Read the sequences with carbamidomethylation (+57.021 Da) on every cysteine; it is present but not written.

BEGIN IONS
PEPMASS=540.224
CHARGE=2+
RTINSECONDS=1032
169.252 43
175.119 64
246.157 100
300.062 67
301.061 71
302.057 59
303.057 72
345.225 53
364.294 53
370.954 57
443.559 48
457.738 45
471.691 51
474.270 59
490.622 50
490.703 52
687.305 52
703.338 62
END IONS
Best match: M(ox)NDNDEVAR
ID confidence: 99%
PTMs: oxidation on M1
Molecular formula: C40H66N14O19S
Matched intensity: 32%
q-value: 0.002
Precursor neutral mass: 1078.433 Da
Specificity: one end was not made by the enzyme
Order not shown by the fragments: M1-D3, N4-D5
Marked peaks: y1 at 175.12; y2 at 246.16; y3 at 345.23; y4 at 474.27; y6 at 703.34

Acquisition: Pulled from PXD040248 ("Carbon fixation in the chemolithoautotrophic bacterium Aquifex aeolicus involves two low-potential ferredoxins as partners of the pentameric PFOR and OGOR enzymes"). Species of origin: Aquifex aeolicus. Recorded for this sample: strain: VF5; material: cells; medium: SME mineral medium with thiosulfate under H2/CO2; time: late exponential phase; extract: total protein extract (5% SDS), S-Trap digestion. The digestion used trypsin. MS2 spectra: HCD, acquired on Q Exactive.